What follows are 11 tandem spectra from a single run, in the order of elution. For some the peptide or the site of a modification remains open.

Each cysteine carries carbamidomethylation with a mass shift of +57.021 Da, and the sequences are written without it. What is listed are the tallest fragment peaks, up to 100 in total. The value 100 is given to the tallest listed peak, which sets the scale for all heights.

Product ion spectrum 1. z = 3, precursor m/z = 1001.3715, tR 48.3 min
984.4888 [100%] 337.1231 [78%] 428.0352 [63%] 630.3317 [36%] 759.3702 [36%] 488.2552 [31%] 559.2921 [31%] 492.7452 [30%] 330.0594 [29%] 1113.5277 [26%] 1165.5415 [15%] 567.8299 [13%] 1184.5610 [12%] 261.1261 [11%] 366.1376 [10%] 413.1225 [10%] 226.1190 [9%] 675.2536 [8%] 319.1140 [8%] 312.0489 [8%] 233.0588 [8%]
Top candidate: TTES(ph)GSDS(ph)ES(ph)KPDQEAEPQEAAGAQGR - 5%; alternatively TTES(ph)GS(ph)DSES(ph)KPDQEAEPQEAAGAQGR - 5%; alternatively TTES(ph)GS(ph)DS(ph)ESKPDQEAEPQEAAGAQGR - 5%; alternatively TTESGS(ph)DS(ph)ES(ph)KPDQEAEPQEAAGAQGR - 5%
What each peak is under the best match:
984.4888: y10
630.3317: y7
759.3702: y8
488.2552: y5
559.2921: y6
492.7452: y10++
1113.5277: y11
1184.5610: y12
226.1190: int(PQ)

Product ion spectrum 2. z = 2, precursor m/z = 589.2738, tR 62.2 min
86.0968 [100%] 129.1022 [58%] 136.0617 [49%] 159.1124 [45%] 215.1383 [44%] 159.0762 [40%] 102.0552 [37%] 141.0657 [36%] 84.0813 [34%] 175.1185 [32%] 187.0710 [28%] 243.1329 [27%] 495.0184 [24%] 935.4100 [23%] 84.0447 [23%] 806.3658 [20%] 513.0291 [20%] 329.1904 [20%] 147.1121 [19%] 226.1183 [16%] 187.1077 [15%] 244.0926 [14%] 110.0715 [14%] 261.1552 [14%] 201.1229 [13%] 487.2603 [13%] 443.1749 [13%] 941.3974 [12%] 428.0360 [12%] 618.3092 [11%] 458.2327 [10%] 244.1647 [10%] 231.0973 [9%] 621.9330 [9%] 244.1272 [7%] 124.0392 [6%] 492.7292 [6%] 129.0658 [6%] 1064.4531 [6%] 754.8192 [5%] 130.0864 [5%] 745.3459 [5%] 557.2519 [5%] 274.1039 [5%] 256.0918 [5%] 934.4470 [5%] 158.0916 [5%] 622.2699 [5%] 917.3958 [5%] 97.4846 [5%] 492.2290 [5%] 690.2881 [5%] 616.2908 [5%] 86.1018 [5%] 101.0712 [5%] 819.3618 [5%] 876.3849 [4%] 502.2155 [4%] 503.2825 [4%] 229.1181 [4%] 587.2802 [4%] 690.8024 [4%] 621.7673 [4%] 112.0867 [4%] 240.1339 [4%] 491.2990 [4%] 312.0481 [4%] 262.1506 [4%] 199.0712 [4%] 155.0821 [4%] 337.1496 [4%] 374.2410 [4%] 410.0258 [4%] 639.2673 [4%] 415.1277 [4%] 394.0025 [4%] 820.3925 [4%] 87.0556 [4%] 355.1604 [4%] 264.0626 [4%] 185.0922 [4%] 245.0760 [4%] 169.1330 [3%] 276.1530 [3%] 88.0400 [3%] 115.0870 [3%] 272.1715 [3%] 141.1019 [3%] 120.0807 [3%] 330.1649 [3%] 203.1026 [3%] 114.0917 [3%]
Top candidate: IEEGMDQ(deam)INK - 98%
Formula: C48H80N12O20S
Residues whose order the peaks leave open: G4-M5
What each peak is:
86.0968: immonium L/I
129.1022: y1-H2O
215.1383: a2
102.0552: immonium E
84.0813: immonium K-NH3
243.1329: b2
935.4100: y8
84.0447: immonium E-H2O
806.3658: y7
147.1121: y1
261.1552: y2
618.3092: y5
244.1272: y2-NH3
1064.4531: y9
130.0864: y1-NH3
917.3958: b8
503.2825: y4
374.2410: y3
87.0556: immonium N
88.0400: immonium D

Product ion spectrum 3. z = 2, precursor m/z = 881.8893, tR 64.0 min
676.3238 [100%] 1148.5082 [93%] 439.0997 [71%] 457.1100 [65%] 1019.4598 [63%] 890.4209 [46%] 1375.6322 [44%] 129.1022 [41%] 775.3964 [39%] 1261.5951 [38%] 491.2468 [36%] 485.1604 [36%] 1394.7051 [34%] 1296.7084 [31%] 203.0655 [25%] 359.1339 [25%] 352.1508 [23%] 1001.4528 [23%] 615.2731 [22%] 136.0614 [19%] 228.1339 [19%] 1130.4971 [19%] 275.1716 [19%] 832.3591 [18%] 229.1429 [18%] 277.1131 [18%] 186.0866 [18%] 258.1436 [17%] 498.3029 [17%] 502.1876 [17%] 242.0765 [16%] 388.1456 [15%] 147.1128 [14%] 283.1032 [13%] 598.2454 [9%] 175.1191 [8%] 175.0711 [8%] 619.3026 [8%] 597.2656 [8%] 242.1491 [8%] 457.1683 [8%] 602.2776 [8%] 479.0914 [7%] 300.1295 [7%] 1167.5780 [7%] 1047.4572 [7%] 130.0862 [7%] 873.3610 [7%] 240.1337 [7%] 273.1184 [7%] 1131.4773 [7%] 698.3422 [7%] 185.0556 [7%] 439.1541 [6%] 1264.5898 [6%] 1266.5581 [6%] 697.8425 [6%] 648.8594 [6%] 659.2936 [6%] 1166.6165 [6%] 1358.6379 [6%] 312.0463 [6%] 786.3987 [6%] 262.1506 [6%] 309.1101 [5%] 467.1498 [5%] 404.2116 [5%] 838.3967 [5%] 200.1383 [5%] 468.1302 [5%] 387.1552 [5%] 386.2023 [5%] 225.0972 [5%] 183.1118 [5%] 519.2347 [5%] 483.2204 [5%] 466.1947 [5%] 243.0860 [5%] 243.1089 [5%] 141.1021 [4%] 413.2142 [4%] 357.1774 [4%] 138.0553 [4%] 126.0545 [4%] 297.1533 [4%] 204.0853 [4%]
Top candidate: N(deam)SGQNLEEDVGQSEQK - 98%
Formula: C69H111N21O33
Residues whose order the peaks leave open: N1-S2, G3-Q4
What each peak is:
676.3238: y6
1148.5082: y10
1019.4598: y9
890.4209: y8
1375.6322: y12
129.1022: y1-H2O
775.3964: y7
1261.5951: y11
491.2468: y4
485.1604: b5-NH3
203.0655: b2
1001.4528: y9-H2O
615.2731: b6
228.1339: int(NL)
1130.4971: y10-H2O
275.1716: y2
186.0866: int(GQ)
258.1436: y2-NH3
502.1876: b5
242.0765: b3-H2O
388.1456: b4
147.1128: y1
598.2454: b6-NH3
175.0711: a2
619.3026: y5
597.2656: b6-H2O
602.2776: y5-NH3
300.1295: int(GQN)
130.0862: y1-NH3
873.3610: b8
273.1184: int(SGQ)
1131.4773: y10-NH3
185.0556: b2-H2O
659.2936: y6-NH3
404.2116: y3
200.1383: int(NL-CO)
386.2023: y3-H2O
243.1089: int(QN)
413.2142: int(GQNL)
357.1774: int(NLE)

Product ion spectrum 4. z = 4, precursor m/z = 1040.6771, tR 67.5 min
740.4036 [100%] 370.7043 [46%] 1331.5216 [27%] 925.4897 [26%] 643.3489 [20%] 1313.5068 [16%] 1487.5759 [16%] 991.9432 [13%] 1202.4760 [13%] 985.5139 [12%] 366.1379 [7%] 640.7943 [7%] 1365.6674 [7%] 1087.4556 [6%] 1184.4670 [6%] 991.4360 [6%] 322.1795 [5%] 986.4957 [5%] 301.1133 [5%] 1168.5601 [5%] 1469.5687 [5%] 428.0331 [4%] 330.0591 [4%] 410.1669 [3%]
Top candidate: EEVDEDRDVDESS(ph)PQDS(ph)PPSRVS(ph)PVQDGQPPQTAAR - 60%; alternatively EEVDEDRDVDESS(ph)PQDS(ph)PPS(ph)RVSPVQDGQPPQTAAR - 10%; alternatively EEVDEDRDVDES(ph)SPQDS(ph)PPSRVS(ph)PVQDGQPPQTAAR - 10%
What each peak is under the best match:
740.4036: y7
370.7043: y7++
1331.5216: b11
925.4897: y9
643.3489: y6
1313.5068: b11-H2O
1487.5759: b13-H3PO4
1202.4760: b10
985.5139: y19-H3PO4++
1087.4556: b9
1184.4670: b10-H2O
322.1795: y6++
301.1133: int(QDG)
1168.5601: y11

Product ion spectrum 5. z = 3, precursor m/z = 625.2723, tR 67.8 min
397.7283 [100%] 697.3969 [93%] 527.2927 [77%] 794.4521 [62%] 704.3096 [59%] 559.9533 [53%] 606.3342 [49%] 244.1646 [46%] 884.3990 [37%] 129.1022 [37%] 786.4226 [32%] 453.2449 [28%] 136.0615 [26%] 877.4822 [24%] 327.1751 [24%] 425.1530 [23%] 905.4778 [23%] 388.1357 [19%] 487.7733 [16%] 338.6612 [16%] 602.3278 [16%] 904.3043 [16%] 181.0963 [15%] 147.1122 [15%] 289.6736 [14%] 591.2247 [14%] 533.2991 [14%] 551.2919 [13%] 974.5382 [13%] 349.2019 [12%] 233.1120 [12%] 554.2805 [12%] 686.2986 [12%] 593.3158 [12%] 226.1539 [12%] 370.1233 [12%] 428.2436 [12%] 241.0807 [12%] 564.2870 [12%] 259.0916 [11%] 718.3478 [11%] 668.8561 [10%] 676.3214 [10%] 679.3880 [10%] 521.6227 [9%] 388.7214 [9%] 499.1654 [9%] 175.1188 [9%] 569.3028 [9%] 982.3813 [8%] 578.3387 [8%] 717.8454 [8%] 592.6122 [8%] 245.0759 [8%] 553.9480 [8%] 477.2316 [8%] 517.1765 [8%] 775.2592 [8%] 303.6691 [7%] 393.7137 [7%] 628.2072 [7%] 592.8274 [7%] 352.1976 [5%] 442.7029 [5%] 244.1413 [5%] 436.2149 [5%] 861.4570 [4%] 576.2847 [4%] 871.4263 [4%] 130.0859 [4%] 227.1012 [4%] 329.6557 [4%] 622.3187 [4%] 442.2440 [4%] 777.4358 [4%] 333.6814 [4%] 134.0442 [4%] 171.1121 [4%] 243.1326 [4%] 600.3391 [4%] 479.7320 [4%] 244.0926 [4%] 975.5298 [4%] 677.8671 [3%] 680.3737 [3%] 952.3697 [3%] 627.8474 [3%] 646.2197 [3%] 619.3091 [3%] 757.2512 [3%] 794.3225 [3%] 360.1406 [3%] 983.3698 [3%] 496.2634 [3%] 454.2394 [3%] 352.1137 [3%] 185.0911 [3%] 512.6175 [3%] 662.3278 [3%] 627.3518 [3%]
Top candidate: SRT(ph)PS(ph)LPT(ph)PPAREPK - 85%; alternatively S(ph)RTPS(ph)LPT(ph)PPAREPK - 10%
Formula: C71H123N22O31P3
Residues whose order the peaks leave open: S1-R2, P4-T8, A11-E13
What each peak is under the best match:
397.7283: y7++
697.3969: y6
794.4521: y7
704.3096: b6-H3PO4
244.1646: y2
129.1022: y1-H2O
877.4822: y8-H3PO4
327.1751: b3-H3PO4
425.1530: b3
487.7733: y9-H3PO4++
147.1122: y1
591.2247: b5-H3PO4
551.2919: int(PPARE)
974.5382: y9-H3PO4
349.2019: y6++
226.1539: y2-H2O
679.3880: y6-H2O
388.7214: y7-H2O++
982.3813: b8-H3PO4
592.6122: precursor-H3PO4+++
244.1413: b2
130.0859: y1-NH3
600.3391: y5
680.3737: y6-NH3
454.2394: int(PARE)

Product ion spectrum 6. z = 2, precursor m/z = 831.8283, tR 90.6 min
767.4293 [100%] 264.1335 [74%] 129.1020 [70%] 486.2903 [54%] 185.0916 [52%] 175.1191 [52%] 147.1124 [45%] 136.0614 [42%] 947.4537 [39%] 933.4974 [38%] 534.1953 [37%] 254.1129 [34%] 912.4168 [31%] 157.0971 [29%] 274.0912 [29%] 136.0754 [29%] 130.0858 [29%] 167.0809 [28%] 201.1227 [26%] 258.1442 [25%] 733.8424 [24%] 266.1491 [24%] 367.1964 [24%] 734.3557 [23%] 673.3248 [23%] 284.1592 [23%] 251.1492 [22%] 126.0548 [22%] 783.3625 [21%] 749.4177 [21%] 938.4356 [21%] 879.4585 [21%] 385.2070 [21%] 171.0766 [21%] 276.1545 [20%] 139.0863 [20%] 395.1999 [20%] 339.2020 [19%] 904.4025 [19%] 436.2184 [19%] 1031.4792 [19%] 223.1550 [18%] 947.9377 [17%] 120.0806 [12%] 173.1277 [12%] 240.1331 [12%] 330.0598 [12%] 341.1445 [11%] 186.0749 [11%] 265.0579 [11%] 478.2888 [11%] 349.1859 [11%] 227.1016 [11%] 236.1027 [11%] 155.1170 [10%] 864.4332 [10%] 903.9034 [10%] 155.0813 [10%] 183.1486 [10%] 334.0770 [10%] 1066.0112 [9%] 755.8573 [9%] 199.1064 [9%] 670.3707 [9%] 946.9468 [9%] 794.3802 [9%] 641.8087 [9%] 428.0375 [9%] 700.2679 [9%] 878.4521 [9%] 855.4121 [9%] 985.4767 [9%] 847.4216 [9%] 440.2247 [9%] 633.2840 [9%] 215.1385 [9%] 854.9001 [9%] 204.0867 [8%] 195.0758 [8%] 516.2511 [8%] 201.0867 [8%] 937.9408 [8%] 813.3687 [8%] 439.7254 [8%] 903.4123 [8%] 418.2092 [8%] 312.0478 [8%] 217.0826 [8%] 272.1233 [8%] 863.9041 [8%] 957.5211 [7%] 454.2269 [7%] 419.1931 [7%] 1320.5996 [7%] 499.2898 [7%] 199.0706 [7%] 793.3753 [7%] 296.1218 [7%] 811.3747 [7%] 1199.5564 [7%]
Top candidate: S(ph)PSLS(ph)PS(ph)PPSPIEK - 35%; alternatively SPS(ph)LS(ph)PS(ph)PPSPIEK - 30%; alternatively SPS(ph)LS(ph)PS(ph)PPSPLEK - 30%
What each peak is under the best match:
767.4293: y7
129.1020: y1-H2O
486.2903: y4
147.1124: y1
933.4974: y9-H3PO4
534.1953: b5-H3PO4
254.1129: b3-H3PO4
130.0858: y1-NH3
167.0809: b2-H3PO4
258.1442: y2-H2O
367.1964: b4-H3PO4
749.4177: y7-H2O
276.1545: y2
1031.4792: y9
265.0579: b2
334.0770: b3-H2O
670.3707: y6

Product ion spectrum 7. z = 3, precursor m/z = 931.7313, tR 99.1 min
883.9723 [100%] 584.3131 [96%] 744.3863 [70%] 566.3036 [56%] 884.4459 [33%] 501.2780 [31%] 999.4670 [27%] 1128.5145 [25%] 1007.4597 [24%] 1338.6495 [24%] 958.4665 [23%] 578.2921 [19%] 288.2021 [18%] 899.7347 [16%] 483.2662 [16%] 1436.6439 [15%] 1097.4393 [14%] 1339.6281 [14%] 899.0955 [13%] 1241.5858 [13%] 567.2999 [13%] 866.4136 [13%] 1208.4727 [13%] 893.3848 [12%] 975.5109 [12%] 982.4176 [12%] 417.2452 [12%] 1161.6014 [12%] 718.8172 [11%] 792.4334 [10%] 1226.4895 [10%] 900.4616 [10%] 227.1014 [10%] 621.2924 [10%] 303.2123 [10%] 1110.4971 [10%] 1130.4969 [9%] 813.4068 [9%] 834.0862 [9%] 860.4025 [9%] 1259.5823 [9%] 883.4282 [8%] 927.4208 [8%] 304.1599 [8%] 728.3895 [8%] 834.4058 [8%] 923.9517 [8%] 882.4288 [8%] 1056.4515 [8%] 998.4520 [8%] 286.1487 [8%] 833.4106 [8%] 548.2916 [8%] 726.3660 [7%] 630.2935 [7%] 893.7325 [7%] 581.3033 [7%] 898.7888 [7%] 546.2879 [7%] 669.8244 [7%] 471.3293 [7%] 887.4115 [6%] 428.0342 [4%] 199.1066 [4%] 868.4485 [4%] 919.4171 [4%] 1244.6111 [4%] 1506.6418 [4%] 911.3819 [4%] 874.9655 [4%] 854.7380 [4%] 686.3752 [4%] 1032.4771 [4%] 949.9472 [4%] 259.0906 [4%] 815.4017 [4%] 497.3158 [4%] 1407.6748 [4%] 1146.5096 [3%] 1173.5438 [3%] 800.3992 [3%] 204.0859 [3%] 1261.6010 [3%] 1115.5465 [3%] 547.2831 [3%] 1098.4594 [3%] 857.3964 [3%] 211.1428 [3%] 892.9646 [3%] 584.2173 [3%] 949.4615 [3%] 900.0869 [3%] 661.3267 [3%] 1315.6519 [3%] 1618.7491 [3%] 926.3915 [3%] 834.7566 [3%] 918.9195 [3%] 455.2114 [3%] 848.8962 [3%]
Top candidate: ERSKT(ph)PPSNLS(ph)PIEDAS(ph)PTEELR - 90%
Formula: C107H180N31O50P3
Residues whose order the peaks leave open: E1-R2, S3-K4, P6-S11, P12-I13, P18-T19, L22-R23
What each peak is:
584.3131: b5-H3PO4
744.3863: y6
884.4459: y8-H3PO4
501.2780: b4
999.4670: y9-H3PO4
1128.5145: y10-H3PO4
1007.4597: y18-H3PO4++
1338.6495: y12-H3PO4
288.2021: y2
483.2662: b4-H2O
1436.6439: y12
1097.4393: y9
1241.5858: y11-H3PO4
1208.4727: y10-H2O
893.3848: y7-H2O
982.4176: y8
417.2452: y3
718.8172: y12++
1226.4895: y10
621.2924: y11-H3PO4++
813.4068: y7-H3PO4
1259.5823: b11-H3PO4
1056.4515: y18++
286.1487: b2
726.3660: y6-H2O
630.2935: b11-H3PO4++
546.2879: y4
669.8244: y12-H3PO4++
199.1066: int(PT)
911.3819: y7
259.0906: int(EE)
1173.5438: b10-NH3
857.3964: b15-H3PO4++
211.1428: int(PI)
1618.7491: y14-H3PO4
455.2114: int(PIED)

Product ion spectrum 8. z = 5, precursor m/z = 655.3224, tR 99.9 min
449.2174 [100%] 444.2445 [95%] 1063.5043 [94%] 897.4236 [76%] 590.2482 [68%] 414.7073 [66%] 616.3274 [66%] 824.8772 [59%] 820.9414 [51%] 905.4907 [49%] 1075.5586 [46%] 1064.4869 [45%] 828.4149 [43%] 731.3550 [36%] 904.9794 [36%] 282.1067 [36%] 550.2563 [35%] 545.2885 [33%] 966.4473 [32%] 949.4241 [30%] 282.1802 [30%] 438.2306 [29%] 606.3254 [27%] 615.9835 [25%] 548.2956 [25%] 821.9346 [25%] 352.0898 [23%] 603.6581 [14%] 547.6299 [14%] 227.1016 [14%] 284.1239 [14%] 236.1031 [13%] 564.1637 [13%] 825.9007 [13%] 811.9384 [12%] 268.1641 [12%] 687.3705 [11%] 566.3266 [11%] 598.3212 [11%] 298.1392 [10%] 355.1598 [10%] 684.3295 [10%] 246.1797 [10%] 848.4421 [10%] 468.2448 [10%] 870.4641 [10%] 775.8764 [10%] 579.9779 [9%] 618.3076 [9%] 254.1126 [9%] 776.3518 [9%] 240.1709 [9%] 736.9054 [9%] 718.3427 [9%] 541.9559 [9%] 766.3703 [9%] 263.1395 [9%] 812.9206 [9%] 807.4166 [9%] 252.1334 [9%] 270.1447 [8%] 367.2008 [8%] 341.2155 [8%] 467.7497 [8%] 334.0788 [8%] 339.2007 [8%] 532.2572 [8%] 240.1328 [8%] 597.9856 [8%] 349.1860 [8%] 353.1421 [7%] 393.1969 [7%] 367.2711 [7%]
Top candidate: ADPALLNNHSNLKPAPTAPAVPSS(ph)PDATPEAK at M+1 - 75%; alternatively ADPALLNNHS(ph)NLKPAPTAPAVPSSPDATPEAK at M+1 - 5%
What each peak is under the best match:
449.2174: y9-H3PO4++
444.2445: y4
897.4236: y9-H3PO4
590.2482: y11++
414.7073: y8++
616.3274: y6
828.4149: y8
731.3550: y7
545.2885: y5
282.1802: int(PAL)
438.2306: int(PAPTA)
352.0898: int(PSS(ph))
284.1239: b3
268.1641: int(PAV)
598.3212: y6-H2O
298.1392: int(PEA)
355.1598: b4
468.2448: b5
252.1334: int(APT-H2O)
270.1447: int(APT)
341.2155: int(LLN)
334.0788: int(PSS(ph)-H2O)
339.2007: int(APAV)
240.1328: int(APA)

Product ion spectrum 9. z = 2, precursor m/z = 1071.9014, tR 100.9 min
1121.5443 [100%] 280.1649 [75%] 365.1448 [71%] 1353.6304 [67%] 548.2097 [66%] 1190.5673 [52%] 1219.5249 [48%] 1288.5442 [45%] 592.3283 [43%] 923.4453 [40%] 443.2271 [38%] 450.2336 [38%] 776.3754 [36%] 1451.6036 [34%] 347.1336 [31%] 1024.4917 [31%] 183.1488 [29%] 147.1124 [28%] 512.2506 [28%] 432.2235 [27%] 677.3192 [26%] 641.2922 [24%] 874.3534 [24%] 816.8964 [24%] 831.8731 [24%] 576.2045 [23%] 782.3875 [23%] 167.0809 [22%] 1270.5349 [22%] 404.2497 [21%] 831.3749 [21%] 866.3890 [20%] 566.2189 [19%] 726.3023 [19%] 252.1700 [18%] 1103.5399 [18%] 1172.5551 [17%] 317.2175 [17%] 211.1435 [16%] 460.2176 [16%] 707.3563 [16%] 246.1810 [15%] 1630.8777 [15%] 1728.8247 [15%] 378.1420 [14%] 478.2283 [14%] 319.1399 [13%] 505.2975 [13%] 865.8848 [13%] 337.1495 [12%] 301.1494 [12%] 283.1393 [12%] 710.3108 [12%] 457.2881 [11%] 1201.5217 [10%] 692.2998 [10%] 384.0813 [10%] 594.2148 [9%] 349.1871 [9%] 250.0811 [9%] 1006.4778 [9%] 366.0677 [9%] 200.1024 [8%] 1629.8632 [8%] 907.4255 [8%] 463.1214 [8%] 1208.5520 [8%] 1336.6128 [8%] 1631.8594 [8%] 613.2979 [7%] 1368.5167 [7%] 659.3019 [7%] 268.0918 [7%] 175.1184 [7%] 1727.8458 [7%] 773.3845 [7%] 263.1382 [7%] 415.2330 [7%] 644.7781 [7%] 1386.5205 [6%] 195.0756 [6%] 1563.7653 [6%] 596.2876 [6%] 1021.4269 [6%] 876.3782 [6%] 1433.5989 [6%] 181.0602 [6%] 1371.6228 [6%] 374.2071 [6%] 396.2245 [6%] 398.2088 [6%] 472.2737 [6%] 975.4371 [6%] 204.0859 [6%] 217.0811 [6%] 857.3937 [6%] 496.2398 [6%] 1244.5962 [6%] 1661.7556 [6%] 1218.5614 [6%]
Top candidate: ESS(ph)PLYS(ph)PTFS(ph)DSTSAVK - 95%
Formula: C83H130N19O41P3
Residues whose order the peaks leave open: E1-S2, P4-L5, P8-T9
What each peak is:
1121.5443: y11-H3PO4
1219.5249: y11
1288.5442: y12-H3PO4
592.3283: y6
923.4453: y9-H3PO4
776.3754: y8-H3PO4
1451.6036: y13-H3PO4
1024.4917: y10-H3PO4
147.1124: y1
874.3534: y8
831.8731: y15-H3PO4++ iso1
576.2045: b5-H2O
404.2497: y4
831.3749: y15-H3PO4++
566.2189: a5
726.3023: y13-H3PO4++
317.2175: y3
707.3563: y7
246.1810: y2
378.1420: int(S(ph)PL)
505.2975: y5
1201.5217: y11-H2O
384.0813: b3
594.2148: b5
366.0677: b3-H2O
463.1214: b4-H2O
1368.5167: y12-H2O
659.3019: b6-H3PO4
644.7781: y12-H3PO4++
1386.5205: y12
1021.4269: y9
374.2071: int(PLY)
217.0811: b2
496.2398: b5-H3PO4
1661.7556: y15-H3PO4

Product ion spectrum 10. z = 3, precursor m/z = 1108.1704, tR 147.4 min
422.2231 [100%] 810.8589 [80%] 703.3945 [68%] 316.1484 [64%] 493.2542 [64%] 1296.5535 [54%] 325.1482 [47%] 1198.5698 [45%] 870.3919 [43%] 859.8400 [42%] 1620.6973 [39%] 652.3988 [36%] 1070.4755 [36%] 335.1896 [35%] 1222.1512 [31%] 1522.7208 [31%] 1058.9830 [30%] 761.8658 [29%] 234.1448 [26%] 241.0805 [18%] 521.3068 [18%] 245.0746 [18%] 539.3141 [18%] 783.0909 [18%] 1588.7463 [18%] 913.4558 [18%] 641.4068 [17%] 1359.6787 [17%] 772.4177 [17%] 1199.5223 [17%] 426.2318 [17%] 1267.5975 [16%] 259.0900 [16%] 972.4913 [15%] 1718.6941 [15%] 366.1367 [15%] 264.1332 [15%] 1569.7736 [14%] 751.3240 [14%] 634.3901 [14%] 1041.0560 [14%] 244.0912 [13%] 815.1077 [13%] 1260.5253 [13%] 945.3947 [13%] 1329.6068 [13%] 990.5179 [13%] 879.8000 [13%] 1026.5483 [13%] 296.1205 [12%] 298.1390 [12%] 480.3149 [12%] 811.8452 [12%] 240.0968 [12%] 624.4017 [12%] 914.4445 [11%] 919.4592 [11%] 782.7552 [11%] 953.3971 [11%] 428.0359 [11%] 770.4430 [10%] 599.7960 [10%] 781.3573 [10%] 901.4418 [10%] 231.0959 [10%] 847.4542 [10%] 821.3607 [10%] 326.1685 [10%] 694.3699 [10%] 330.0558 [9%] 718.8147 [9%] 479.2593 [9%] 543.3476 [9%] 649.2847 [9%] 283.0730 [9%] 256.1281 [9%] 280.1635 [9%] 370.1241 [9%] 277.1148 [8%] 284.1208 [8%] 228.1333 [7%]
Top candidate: ATGPVLISTADFEGPM(ox)PSAS(ph)PEAES(ph)PLASTSK at M+1 - 85%
Formula: C136H219N33O57P2S
Residues whose order the peaks leave open: A1-V5, S8-D11, F12-G14, P15-M16, P17-S20, A23-E24, P26-L27, S31-K32
What each peak is:
422.2231: y4
810.8589: y16-H3PO4++
703.3945: y7
493.2542: y5
1296.5535: y12
1198.5698: y12-H3PO4
870.3919: y8
859.8400: y16++
1620.6973: y16-H3PO4
652.3988: b7
1070.4755: y10
335.1896: y3
234.1448: y2
521.3068: b6-H2O
539.3141: b6
1359.6787: b14
772.4177: y8-H3PO4
1199.5223: y11
426.2318: b5
972.4913: y10-H3PO4
1718.6941: y16
634.3901: b7-H2O
1026.5483: b11
298.1390: int(PEA)
624.4017: a7
599.7960: y12-H3PO4++
901.4418: y9-H3PO4
718.8147: y14-H3PO4++
256.1281: int(TGP)
277.1148: int(FE)
284.1208: int(EGP)

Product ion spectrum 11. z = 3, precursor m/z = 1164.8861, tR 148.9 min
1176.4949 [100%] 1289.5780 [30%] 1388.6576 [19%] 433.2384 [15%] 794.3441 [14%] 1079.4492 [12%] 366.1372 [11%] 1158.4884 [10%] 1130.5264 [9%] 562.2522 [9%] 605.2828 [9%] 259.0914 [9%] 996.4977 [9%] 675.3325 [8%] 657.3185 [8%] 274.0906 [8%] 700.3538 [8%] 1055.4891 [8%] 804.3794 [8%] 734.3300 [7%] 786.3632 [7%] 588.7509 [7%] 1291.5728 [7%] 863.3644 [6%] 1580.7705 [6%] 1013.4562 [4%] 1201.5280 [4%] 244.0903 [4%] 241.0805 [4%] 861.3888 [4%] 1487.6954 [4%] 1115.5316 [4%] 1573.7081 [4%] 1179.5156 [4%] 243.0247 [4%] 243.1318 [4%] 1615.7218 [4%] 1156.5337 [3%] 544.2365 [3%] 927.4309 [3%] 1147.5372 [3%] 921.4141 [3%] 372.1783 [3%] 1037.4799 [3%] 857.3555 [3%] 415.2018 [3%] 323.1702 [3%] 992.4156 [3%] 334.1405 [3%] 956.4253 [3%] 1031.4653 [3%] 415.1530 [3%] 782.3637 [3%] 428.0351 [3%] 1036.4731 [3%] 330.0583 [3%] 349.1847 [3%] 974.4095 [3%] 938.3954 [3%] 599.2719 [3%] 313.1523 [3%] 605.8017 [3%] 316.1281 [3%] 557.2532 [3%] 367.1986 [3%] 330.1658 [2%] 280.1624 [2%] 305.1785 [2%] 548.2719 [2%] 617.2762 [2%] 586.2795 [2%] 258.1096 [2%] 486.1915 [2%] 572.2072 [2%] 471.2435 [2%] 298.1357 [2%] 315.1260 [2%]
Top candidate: TMTVEIEGSTVNDQQLEEVVLPSEEEGDGAGTK at M+1 - 95%
Formula: C144H235N37O61S
Residues whose order the peaks leave open: T1-T3, V4-E5, S9-N12, D13-E18, G29-A30, G31-K33
What each peak is:
1176.4949: y12
1289.5780: y13
1388.6576: y14
433.2384: y5
1079.4492: y11
1158.4884: y12-H2O
1130.5264: b11-H2O
562.2522: b5
605.2828: y7
259.0914: int(EE)
675.3325: b6
657.3185: b6-H2O
804.3794: b7
734.3300: y8
786.3632: b7-H2O
588.7509: y12++
863.3644: y9
244.0903: int(DQ)
241.0805: int(EE-H2O)
861.3888: b8
1487.6954: y15
1115.5316: y21++
243.1318: int(EI)
1615.7218: b15-H2O
544.2365: b5-H2O
921.4141: y18-NH3++
415.2018: b4-H2O
992.4156: y10
334.1405: b3
1031.4653: b10-H2O
974.4095: y10-H2O
316.1281: b3-H2O
330.1658: int(TVE)
305.1785: y3
548.2719: y6
486.1915: int(NDQQ)
471.2435: int(VEIE)

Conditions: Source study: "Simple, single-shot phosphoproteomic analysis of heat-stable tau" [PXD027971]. Species in the dataset: Macaca mulatta and Rattus norvegicus. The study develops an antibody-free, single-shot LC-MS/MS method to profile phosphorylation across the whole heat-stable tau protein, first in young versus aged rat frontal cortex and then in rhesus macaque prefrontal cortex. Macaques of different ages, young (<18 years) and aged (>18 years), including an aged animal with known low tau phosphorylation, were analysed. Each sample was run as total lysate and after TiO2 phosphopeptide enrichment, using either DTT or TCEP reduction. Conditions of this sample: material: dorsolateral prefrontal cortex; time: 15.5 years of age; age group: young; extract: heat-stable fraction, TiO2 phosphopeptide enrichment. The protein sample was treated with trypsin for digestion. Acquired on Q Exactive.